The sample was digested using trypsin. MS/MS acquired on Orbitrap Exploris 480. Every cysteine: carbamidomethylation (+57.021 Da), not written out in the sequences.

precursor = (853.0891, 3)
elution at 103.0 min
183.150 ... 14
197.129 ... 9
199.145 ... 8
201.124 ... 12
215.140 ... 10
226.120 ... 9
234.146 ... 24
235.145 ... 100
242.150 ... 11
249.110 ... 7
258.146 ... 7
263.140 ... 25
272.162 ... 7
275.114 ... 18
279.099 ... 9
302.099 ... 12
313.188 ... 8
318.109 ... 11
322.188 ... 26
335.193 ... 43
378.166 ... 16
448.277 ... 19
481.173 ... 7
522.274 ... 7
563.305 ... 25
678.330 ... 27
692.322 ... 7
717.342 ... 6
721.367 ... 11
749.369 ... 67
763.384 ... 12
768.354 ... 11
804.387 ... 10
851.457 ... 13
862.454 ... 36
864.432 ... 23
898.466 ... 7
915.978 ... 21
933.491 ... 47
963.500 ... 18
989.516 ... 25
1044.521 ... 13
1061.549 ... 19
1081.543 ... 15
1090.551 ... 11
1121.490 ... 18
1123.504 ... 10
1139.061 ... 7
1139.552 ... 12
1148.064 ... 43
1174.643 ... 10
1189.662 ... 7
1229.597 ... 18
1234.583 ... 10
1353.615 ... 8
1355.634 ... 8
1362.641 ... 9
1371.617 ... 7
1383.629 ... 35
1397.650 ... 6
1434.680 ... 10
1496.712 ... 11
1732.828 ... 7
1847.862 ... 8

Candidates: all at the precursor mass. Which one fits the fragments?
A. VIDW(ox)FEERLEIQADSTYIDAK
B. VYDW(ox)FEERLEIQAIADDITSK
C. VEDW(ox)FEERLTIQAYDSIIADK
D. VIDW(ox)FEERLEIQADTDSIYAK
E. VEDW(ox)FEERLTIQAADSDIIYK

B - VYDW(ox)FEERLEIQAIADDITSK.

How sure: 0.90
Fragment annotation: 197.129 = int. IT-H2O | 215.140 = int. IT | 234.146 = y2 | 235.145 = a2 | 242.150 = int. IQ | 263.140 = b2 | 279.099 = int. YD | 302.099 = int. ADD | 313.188 = int. IQA | 318.109 = int. DW(ox) | 335.193 = y3 | 378.166 = b3 | 448.277 = y4 | 481.173 = int. YDW(ox) | 522.274 = y10-H2O(2+) | 563.305 = y5 | 678.330 = y6 | 692.322 = b10(2+) | 749.369 = y7 | 851.457 = y15(2+) | 862.454 = y8 | 915.978 = y16(2+) | 933.491 = y9 | 989.516 = y17(2+) | 1044.521 = y10-NH3 | 1061.549 = y10 | 1081.543 = y18-H2O(2+) | 1090.551 = y18(2+) | 1139.061 = y19-H2O(2+) | 1139.552 = y19-NH3(2+) | 1148.064 = y19(2+) | 1174.643 = y11 | 1229.597 = y20(2+) | 1355.634 = a10 | 1383.629 = b10 | 1496.712 = b11